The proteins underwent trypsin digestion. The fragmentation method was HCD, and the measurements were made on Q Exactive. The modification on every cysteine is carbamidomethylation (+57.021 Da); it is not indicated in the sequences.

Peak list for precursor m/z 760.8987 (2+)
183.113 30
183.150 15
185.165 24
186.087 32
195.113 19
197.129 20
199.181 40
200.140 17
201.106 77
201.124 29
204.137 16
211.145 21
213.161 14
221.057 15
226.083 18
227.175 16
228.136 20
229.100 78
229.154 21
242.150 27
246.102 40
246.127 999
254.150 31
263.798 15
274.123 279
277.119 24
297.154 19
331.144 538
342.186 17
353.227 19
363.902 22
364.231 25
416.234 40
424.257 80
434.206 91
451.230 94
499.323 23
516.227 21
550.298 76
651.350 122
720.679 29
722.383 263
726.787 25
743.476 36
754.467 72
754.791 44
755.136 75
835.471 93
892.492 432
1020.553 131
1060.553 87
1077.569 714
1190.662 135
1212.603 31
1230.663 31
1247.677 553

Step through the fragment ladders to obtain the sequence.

The precursor's neutral mass is 1519.783 Da, given m/z 760.8987 and charge 2+.

Series: y; read from: C-terminus; start: water plus a proton (19.018):
y? 451.230: +432.212 = an unassigned stretch
y? 550.298: +99.068 = V
y? 651.350: +101.052 = T
y? 722.383: +71.033 = A
y? 835.471: +113.088 = L/I
y? 892.492: +57.021 = G
y? 1020.553: +128.061 = Q
y? 1077.569: +57.016 = G
y? 1190.662: +113.093 = L/I
y? 1247.677: +57.015 = G
From: last y ion; to: whole peptide (MH+); difference: 273.11 = maybe C(+57.02) + L/I, or S + W; order not shown

b series, reading in from the N-terminus, initial value a proton (1.007):
b2 274.123: +273.116 = maybe C(+57.02) + L/I, or S + W; order not shown
b3 331.144: +57.021 = G

Result: [273.116]GLGQGLATV[432.212], incomplete where a mass is shown. Read L as L or I.

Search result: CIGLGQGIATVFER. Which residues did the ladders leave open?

C[+57.0215]I weighs 273.115, for the gap of 273.116.
FER weighs 432.212, for the gap of 432.212.
Peptide mass: 1519.782 Da (calculated).

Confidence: confident
Ions assigned: 183.113 internal TV-H2O, 186.087 internal GQ, 201.124 internal TV, 228.136 internal GLG, 242.150 internal GIA, 246.127 a2, 274.123 b2, 277.119 internal FE, 331.144 b3, 434.206 y3-NH3, 451.230 y3, 550.298 y4, 651.350 y5, 722.383 y6, 835.471 y7, 892.492 y8, 1020.553 y9, 1060.553 y10-NH3, 1077.569 y10, 1190.662 y11, 1230.663 y12-NH3, 1247.677 y12